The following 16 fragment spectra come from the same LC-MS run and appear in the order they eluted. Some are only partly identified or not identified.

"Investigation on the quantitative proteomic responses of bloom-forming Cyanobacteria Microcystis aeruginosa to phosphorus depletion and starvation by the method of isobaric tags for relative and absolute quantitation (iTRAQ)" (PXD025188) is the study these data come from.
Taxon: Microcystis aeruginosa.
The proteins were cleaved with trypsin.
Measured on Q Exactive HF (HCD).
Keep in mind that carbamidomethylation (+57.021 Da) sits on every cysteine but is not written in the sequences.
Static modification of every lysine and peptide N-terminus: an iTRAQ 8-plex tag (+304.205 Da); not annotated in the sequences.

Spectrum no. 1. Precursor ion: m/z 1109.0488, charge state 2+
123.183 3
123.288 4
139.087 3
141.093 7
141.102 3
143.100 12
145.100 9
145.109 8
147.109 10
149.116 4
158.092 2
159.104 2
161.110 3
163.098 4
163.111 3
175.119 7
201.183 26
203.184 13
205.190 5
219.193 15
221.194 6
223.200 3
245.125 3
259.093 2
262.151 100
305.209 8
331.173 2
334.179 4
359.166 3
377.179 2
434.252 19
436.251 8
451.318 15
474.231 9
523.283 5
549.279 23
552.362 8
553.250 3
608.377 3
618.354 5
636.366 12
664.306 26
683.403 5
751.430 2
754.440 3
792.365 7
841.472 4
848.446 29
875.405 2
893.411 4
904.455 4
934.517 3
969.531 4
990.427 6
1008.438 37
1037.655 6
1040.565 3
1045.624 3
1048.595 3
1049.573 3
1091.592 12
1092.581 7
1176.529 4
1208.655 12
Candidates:
* EDDQTDPAAGASAMTK picked at isotope +1 [99%]
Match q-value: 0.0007 | Measured neutral mass: 2216.083 Da (M+1 peak)
Peak identities: 305.209 = whole tag; 434.252 = b(1); 451.318 = y(1); 549.279 = b(2); 552.362 = y(2); 664.306 = b(3); 683.403 = y(3); 754.440 = y(4); 792.365 = b(4); 841.472 = y(5); 875.405 = b(5)-H2O; 893.411 = b(5); 969.531 = y(7); 990.427 = b(6)-H2O; 1008.438 = b(6); 1040.565 = y(8); 1176.529 = b(8); 1208.655 = y(10)

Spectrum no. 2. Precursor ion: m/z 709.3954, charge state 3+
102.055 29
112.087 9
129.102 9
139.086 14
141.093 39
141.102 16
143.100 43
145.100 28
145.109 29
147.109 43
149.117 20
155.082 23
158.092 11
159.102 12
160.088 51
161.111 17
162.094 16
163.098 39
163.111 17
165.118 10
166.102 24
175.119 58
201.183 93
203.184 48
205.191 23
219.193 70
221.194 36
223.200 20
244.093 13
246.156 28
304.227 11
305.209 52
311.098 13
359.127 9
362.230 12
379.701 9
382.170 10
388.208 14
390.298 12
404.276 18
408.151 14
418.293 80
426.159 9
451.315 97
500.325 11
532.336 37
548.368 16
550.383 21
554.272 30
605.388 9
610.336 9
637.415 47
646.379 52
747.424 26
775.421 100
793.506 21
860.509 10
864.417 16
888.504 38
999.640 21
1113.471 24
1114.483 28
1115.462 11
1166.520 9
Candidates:
* LNNELPGSSN[Deamidated]GVSVK picked at isotope +2 [90%]
Measured neutral mass: 2125.164 Da (M+2 peak)
Peak identities: 102.055 = imm E; 305.209 = whole tag; 390.298 = a(1); 418.293 = b(1); 451.315 = y(1); 532.336 = b(2); 550.383 = y(2); 637.415 = y(3); 646.379 = b(3); 747.424 = a(4); 775.421 = b(4); 793.506 = y(5); 860.509 = a(5); 888.504 = b(5)

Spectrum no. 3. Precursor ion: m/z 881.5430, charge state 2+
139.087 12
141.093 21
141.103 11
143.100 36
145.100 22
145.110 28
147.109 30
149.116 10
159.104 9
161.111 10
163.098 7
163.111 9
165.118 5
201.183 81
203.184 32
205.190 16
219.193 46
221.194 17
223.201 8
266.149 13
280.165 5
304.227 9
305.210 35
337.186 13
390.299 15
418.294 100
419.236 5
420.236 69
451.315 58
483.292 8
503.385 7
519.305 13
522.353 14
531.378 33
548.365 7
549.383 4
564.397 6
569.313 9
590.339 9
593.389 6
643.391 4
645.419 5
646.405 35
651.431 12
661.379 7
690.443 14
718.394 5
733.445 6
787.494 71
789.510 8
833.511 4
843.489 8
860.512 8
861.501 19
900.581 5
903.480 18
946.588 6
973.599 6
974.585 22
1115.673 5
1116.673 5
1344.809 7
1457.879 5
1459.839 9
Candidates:
* LIN[Deamidated]SQLPPAAK picked at isotope +1 [90%]
Measured neutral mass: 1761.071 Da (M+1 peak)
Peak identities: 266.149 = int. PPA; 305.210 = whole tag; 337.186 = int. PPAA; 390.299 = a(1); 418.294 = b(1); 451.315 = y(1); 503.385 = a(2); 522.353 = y(2); 531.378 = b(2); 593.389 = y(3); 646.405 = b(3); 690.443 = y(4); 787.494 = y(5); 843.489 = b(5)-H2O; 861.501 = b(5); 900.581 = y(6); 946.588 = a(6); 974.585 = b(6); 1115.673 = y(8); 1116.673 = y(8)+i

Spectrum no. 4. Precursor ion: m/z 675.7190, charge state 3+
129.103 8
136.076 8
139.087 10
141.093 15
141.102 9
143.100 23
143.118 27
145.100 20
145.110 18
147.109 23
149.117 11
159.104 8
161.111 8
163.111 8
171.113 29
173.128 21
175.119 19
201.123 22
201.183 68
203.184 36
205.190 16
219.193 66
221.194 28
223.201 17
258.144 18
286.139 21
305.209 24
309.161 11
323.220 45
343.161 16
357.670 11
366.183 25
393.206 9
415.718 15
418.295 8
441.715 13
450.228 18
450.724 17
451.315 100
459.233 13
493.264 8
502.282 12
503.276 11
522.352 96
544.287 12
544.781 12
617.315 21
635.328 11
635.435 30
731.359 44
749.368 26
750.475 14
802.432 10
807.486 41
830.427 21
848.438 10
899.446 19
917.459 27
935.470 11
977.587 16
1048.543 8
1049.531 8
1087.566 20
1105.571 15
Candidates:
* TNN[Deamidated]NVSLGLGDLAK [60%]
* TN[Deamidated]NNVSLGLGDLAK [30%]
* TNNN[Deamidated]VSLGLGDLAK [10%]
The site of the modification is ambiguous.
Measured neutral mass: 2024.135 Da
Peak identities (best match): 258.144 = int. SLG; 286.139 = int. LGD; 305.209 = whole tag; 343.161 = int. GLGD; 451.315 = y(1); 503.276 = b(2)-NH3; 522.352 = y(2); 617.315 = b(3)-H2O; 635.328 = b(3); 635.435 = y(3); 731.359 = b(4)-H2O; 749.368 = b(4); 807.486 = y(5); 830.427 = b(5)-H2O; 848.438 = b(5); 917.459 = b(6)-H2O; 935.470 = b(6); 977.587 = y(7); 1048.543 = b(7); 1087.566 = b(8)-H2O; 1105.571 = b(8)

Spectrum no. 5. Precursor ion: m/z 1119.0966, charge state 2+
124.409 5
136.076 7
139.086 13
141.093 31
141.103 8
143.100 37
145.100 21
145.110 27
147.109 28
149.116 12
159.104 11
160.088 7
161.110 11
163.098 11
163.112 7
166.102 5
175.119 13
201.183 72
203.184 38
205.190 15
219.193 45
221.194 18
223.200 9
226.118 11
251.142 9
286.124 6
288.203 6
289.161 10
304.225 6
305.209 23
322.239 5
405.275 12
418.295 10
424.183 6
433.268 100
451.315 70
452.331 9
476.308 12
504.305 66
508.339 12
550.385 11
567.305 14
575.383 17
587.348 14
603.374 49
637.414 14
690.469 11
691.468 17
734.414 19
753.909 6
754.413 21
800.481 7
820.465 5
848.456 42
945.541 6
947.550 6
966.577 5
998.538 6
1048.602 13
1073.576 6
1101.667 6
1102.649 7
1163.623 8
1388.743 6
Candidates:
* QAVMNPQN[Deamidated]TFYSVK picked at isotope +1 [90%]
Measured neutral mass: 2236.179 Da (M+1 peak)
Peak identities: 136.076 = imm Y; 226.118 = int. PQ; 405.275 = a(1); 433.268 = b(1); 451.315 = y(1); 476.308 = a(2); 504.305 = b(2); 550.385 = y(2); 575.383 = a(3); 603.374 = b(3); 637.414 = y(3); 734.414 = b(4); 800.481 = y(4); 820.465 = a(5); 848.456 = b(5); 947.550 = y(5); 1048.602 = y(6); 1073.576 = b(7); 1163.623 = y(7); 1388.743 = y(9)

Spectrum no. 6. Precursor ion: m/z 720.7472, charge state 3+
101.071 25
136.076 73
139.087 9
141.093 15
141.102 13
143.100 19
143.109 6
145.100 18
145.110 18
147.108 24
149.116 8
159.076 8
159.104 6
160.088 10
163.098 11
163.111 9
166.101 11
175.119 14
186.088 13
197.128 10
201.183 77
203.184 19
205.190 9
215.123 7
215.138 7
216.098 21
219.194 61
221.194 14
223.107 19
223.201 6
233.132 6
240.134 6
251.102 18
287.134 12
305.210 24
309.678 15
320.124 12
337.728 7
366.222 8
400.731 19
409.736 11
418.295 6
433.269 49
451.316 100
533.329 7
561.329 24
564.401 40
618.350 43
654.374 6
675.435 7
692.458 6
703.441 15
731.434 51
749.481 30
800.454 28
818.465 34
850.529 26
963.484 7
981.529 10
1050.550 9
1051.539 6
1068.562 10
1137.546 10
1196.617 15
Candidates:
* QQGISYSQLTGQLK picked at isotope +1 [99%]
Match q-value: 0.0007 | Measured neutral mass: 2159.220 Da (M+1 peak)
Peak identities: 101.071 = imm Q; 136.076 = imm Y; 159.076 = int. TG; 186.088 = int. QG; 197.128 = int. LT-H2O; 215.138 = int. LT; 216.098 = int. SQ; 223.107 = int. SY-CO; 251.102 = int. SY; 287.134 = int. TGQ; 305.210 = whole tag; 433.269 = b(1); 451.316 = y(1); 533.329 = a(2); 561.329 = b(2); 564.401 = y(2); 618.350 = b(3); 675.435 = y(3)-NH3; 692.458 = y(3); 703.441 = a(4); 731.434 = b(4); 749.481 = y(4); 800.454 = b(5)-H2O; 818.465 = b(5); 850.529 = y(5); 981.529 = b(6); 1050.550 = b(7)-H2O; 1051.539 = b(7)-NH3; 1068.562 = b(7); 1196.617 = b(8)

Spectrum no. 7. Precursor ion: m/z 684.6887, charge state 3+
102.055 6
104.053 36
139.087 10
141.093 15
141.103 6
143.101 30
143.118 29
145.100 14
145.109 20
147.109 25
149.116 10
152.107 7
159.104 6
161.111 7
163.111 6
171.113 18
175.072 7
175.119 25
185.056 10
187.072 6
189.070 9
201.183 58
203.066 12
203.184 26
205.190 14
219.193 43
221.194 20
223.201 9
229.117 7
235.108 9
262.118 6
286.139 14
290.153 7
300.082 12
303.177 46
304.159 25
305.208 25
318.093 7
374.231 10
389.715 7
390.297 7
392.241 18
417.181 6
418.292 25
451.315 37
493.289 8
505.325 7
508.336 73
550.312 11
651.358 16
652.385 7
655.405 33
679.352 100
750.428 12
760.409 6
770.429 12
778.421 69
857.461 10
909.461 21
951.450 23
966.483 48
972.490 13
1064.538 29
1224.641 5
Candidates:
* STGEVMGIDSDFGK picked at isotope +1 [99%]
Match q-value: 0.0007 | Measured neutral mass: 2051.044 Da (M+1 peak)
Peak identities: 102.055 = imm E; 104.053 = imm M; 286.139 = int. GEV; 300.082 = int. DSD-H2O; 305.208 = whole tag; 318.093 = int. DSD; 392.241 = b(1); 451.315 = y(1); 493.289 = b(2); 508.336 = y(2); 550.312 = b(3); 651.358 = a(4); 655.405 = y(3); 679.352 = b(4); 750.428 = a(5); 760.409 = b(5)-H2O; 770.429 = y(4); 778.421 = b(5); 857.461 = y(5); 909.461 = b(6); 966.483 = b(7); 972.490 = y(6)

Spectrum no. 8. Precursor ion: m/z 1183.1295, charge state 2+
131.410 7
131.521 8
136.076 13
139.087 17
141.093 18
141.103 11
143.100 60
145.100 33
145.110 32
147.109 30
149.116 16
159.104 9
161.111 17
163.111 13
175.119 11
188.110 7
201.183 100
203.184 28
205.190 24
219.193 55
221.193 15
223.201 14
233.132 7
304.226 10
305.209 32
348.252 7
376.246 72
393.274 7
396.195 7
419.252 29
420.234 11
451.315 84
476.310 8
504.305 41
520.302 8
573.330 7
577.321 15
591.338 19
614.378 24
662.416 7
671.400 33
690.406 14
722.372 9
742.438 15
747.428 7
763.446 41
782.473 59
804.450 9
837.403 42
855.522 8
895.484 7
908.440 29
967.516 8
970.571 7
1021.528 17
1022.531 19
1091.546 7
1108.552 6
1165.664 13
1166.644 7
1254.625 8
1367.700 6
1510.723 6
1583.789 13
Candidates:
* AQSMDALSSQANLAGYK picked at isotope +2 [98%]
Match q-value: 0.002 | Measured neutral mass: 2364.244 Da (M+2 peak)
Peak identities: 136.076 = imm Y; 305.209 = whole tag; 348.252 = a(1); 376.246 = b(1); 451.315 = y(1); 476.310 = a(2); 504.305 = b(2); 573.330 = b(3)-H2O; 591.338 = b(3); 614.378 = y(2); 671.400 = y(3); 722.372 = b(4); 742.438 = y(4); 837.403 = b(5); 855.522 = y(5); 908.440 = b(6); 1021.528 = b(7); 1022.531 = b(7)+i; 1108.552 = b(8)

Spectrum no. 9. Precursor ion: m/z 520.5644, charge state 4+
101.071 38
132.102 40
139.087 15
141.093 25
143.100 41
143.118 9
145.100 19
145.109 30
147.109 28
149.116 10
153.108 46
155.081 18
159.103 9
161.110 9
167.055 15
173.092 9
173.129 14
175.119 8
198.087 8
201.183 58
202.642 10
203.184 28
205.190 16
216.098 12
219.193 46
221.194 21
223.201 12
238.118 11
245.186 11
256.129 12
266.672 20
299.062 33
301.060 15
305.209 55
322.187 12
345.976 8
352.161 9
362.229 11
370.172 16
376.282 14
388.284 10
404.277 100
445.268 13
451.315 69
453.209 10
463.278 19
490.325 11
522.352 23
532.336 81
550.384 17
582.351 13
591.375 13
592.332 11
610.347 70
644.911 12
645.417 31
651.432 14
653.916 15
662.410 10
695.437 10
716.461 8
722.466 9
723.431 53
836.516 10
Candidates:
* VQLATGKPGTNTGLL picked at isotope +1 [95%]
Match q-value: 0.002 | Measured neutral mass: 2078.228 Da (M+1 peak)
Peak identities: 101.071 = imm Q; 132.102 = y(1); 238.118 = int. PGT-H2O; 245.186 = y(2); 256.129 = int. PGT; 305.209 = whole tag; 370.172 = int. PGTN; 376.282 = a(1); 404.277 = b(1); 532.336 = b(2); 591.375 = int. TGK; 644.911 = b(7)-H2O^2; 645.417 = b(3); 653.916 = b(7)^2; 662.410 = int. ATGK; 716.461 = b(4)

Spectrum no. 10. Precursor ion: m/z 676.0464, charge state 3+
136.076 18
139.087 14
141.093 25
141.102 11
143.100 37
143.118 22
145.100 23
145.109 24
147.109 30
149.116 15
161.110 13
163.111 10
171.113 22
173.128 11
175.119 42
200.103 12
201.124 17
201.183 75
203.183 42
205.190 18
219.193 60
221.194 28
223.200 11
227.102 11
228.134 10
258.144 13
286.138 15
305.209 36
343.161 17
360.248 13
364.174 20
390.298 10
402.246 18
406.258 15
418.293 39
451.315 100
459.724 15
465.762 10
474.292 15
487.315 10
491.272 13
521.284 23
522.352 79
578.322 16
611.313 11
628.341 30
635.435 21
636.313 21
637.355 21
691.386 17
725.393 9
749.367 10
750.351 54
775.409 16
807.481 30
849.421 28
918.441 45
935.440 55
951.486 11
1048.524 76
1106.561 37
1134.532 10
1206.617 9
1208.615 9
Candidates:
* TN[Deamidated]N[Deamidated]NVSLGLGDLAK [95%]
* TN[Deamidated]NN[Deamidated]VSLGLGDLAK [5%]
The site of the modification is ambiguous.
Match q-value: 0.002 | Measured neutral mass: 2025.117 Da
Peak identities (best match): 228.134 = int. GLG; 258.144 = int. SLG; 286.138 = int. LGD; 305.209 = whole tag; 343.161 = int. GLGD; 406.258 = b(1); 451.315 = y(1); 521.284 = b(2); 522.352 = y(2); 635.435 = y(3); 636.313 = b(3); 750.351 = b(4); 807.481 = y(5); 849.421 = b(5); 918.441 = b(6)-H2O; 1106.561 = b(8)

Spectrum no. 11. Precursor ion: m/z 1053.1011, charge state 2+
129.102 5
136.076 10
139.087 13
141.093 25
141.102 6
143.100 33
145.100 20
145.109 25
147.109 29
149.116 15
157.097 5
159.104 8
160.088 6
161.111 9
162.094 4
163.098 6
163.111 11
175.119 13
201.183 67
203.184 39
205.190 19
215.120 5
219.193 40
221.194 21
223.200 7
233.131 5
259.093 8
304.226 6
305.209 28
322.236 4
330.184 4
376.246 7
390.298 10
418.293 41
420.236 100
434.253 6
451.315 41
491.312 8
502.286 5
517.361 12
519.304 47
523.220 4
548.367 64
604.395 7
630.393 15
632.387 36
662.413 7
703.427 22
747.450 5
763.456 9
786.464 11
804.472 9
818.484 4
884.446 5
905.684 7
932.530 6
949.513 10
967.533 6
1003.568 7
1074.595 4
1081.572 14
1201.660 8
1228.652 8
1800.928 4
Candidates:
* DVIATYNFITNPK picked at isotope +1 [99%]
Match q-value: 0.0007 | Measured neutral mass: 2104.188 Da (M+1 peak)
Peak identities: 136.076 = imm Y; 305.209 = whole tag; 420.236 = b(1); 451.315 = y(1); 491.312 = a(2); 519.304 = b(2); 548.367 = y(2); 604.395 = a(3); 632.387 = b(3); 662.413 = y(3); 703.427 = b(4); 763.456 = y(4); 786.464 = b(5)-H2O; 804.472 = b(5); 967.533 = b(6); 1081.572 = b(7); 1228.652 = b(8)

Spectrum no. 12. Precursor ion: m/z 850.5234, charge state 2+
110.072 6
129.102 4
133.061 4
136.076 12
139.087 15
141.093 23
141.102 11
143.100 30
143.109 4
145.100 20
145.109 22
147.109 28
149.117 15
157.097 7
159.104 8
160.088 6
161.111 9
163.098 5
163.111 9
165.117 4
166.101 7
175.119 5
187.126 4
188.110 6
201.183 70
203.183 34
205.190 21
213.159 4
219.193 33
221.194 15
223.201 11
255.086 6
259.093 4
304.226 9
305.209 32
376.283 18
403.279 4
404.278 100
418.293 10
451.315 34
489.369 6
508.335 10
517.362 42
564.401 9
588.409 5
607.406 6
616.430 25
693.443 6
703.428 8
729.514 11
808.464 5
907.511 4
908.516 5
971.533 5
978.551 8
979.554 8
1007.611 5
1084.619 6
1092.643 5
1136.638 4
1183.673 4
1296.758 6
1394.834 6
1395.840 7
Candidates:
* VLADFGAIVKG picked at isotope +2 [99%]
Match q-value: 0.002 | Measured neutral mass: 1699.032 Da (M+2 peak)
Peak identities: 305.209 = whole tag; 376.283 = a(1); 404.278 = b(1); 489.369 = a(2); 508.335 = y(2); 517.362 = b(2); 588.409 = b(3); 607.406 = y(3); 703.428 = b(4); 907.511 = b(6); 908.516 = b(6)+i; 978.551 = b(7); 979.554 = b(7)+i; 1092.643 = y(8)-H2O

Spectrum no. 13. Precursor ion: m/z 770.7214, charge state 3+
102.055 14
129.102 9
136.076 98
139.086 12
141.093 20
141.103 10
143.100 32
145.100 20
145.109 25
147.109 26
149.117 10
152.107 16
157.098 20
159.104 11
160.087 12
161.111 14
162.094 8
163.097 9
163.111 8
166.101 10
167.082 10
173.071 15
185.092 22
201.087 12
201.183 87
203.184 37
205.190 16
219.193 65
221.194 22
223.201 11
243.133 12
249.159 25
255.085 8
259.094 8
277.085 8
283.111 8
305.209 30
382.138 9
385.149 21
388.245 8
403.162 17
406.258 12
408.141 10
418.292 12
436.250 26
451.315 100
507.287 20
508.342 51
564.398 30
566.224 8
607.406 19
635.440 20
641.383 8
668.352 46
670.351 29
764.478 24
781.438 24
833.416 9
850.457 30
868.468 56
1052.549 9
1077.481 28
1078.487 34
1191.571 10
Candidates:
* MAYYEDLAEM[Oxidation]YVGK picked at isotope +3 [99%]
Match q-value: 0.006 | Measured neutral mass: 2309.142 Da (M+3 peak)
Peak identities: 102.055 = imm E; 136.076 = imm Y; 305.209 = whole tag; 408.141 = int. YED; 436.250 = b(1); 451.315 = y(1); 507.287 = b(2); 508.342 = y(2); 607.406 = y(3); 670.351 = b(3); 833.416 = b(4); 1077.481 = b(6); 1078.487 = b(6)+i

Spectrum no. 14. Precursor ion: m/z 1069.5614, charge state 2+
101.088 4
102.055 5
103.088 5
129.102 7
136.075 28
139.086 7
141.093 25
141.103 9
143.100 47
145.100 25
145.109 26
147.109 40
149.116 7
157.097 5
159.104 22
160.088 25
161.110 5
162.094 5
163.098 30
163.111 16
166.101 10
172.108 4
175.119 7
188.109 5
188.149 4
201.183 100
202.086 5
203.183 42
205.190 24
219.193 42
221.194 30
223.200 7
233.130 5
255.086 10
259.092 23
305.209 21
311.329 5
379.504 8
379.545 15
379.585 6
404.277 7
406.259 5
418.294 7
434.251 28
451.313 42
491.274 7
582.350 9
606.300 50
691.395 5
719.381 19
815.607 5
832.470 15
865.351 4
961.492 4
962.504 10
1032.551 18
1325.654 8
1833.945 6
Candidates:
* EGDIIEAYEMVMK picked at isotope +2 [99%]
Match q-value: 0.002 | Measured neutral mass: 2137.108 Da (M+2 peak)
Peak identities: 102.055 = imm E; 136.075 = imm Y; 305.209 = whole tag; 406.259 = a(1); 434.251 = b(1); 451.313 = y(1); 491.274 = b(2); 582.350 = y(2); 606.300 = b(3); 719.381 = b(4); 832.470 = b(5); 961.492 = b(6); 1032.551 = b(7)

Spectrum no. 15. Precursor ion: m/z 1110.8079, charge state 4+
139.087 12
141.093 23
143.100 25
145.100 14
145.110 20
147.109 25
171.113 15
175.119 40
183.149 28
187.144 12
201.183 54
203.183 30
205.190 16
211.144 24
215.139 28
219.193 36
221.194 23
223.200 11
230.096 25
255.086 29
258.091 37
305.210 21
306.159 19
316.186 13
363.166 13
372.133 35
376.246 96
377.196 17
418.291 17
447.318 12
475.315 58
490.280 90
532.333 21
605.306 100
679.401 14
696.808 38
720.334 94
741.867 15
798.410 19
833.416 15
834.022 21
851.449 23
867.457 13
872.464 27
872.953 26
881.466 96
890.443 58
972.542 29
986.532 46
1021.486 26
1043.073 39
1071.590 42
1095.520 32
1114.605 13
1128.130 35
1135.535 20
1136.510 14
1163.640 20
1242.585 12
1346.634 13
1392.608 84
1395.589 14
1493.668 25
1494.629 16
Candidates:
* AVGFGDEDFSKPIIGIANGFSTITPCNMGIN[Deamidated]DLAMR picked at isotope +2 [90%]
Measured neutral mass: 4439.202 Da (M+2 peak)
Peak identities: 171.113 = int. IG; 175.119 = y(1); 183.149 = int. PI-CO; 187.144 = int. TI-CO; 211.144 = int. PI; 215.139 = int. TI; 230.096 = int. PC-CO; 258.091 = int. PC; 305.210 = whole tag; 306.159 = y(2); 316.186 = int. TIT; 372.133 = int. PCN; 376.246 = b(1); 377.196 = y(3); 447.318 = a(2); 475.315 = b(2); 490.280 = y(4); 532.333 = b(3); 605.306 = y(5); 679.401 = b(4); 696.808 = y(12)^2; 720.334 = y(6); 833.416 = y(7); 851.449 = b(6); 872.464 = b(11)-H2O^2; 872.953 = b(11)-NH3^2; 881.466 = b(11)^2; 890.443 = y(8); 986.532 = b(13)^2; 1021.486 = y(9); 1043.073 = b(14)^2; 1071.590 = b(15)^2; 1095.520 = b(8); 1128.130 = b(16)^2; 1135.535 = y(10); 1163.640 = b(17)^2; 1242.585 = b(9); 1392.608 = y(12); 1493.668 = y(13)

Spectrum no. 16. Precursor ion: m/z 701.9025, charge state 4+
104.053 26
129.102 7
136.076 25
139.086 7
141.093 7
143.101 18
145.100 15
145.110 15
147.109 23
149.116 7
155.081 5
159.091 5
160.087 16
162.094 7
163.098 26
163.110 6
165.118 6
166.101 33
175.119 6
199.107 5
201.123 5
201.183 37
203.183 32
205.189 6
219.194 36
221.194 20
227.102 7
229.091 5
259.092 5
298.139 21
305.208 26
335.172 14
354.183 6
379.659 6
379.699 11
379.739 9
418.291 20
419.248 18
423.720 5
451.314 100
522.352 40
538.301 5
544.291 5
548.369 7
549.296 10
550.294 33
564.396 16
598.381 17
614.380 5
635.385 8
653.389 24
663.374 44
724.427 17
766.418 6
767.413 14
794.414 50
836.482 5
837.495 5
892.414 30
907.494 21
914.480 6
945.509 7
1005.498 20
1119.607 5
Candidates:
* NMLMIPGPTPVPEAVLLAMAK picked at isotope +3 [90%]
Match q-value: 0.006 | Measured neutral mass: 2803.581 Da (M+3 peak)
Peak identities: 104.053 = imm M; 298.139 = int. PEA; 305.208 = whole tag; 419.248 = b(1); 451.314 = y(1); 522.352 = y(2); 549.296 = int. PGPTPV; 550.294 = b(2); 635.385 = a(3); 653.389 = y(3); 663.374 = b(3); 724.427 = y(4); 766.418 = a(4); 794.414 = b(4); 907.494 = b(5)